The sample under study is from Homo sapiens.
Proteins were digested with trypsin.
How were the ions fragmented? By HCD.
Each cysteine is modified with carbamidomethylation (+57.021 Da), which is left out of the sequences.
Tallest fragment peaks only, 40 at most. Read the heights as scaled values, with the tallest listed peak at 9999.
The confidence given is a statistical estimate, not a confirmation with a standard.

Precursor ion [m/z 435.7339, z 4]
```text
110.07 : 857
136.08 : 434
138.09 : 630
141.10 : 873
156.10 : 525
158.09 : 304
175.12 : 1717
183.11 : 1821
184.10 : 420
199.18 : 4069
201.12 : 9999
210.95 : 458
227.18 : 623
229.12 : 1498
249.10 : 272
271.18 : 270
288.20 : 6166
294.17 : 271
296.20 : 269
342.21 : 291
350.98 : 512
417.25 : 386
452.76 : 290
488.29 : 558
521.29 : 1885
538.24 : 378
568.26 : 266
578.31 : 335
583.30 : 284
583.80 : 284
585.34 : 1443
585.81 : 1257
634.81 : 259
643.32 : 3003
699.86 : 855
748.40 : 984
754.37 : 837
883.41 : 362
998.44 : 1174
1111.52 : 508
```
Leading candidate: DLLIN(+0.98)EHRYPAEIR
Certainty: confident
Alternative assignments: none
Mods: deamidation on N5; Elemental formula: C77H122N22O24; Calculated mass: 1738.9002 Da; Precursor mass error: +3.6 ppm; Share of listed intensity explained: 79%; Bond coverage: 12 of 13; From protein: 5'-nucleotidase domain-containing protein 3 (NT5DC3, Q86UY8); Location: 124-137; Taxon: Homo sapiens; Precursor neutral mass: 1738.906 Da
Fragment assignments: Imm-H (110.07); Imm-Y (136.08); y1-NH3 (158.09); y1 (175.12); internal-LL-CO (199.18); a2 (201.12); internal-LL (227.18); b2 (229.12); y2-NH3 (271.18); y2 (288.20); internal-HR (294.17); b3 (342.21); y3 (417.25); y7 2+ (452.76); y4 (488.29); y8 2+ (521.29); internal-N(+0.98)EHR (538.24); y5 (585.34); y9 2+ (585.81); y10-NH3 2+ (634.81); y10 2+ (643.32); y11 2+ (699.86); y6 (748.40)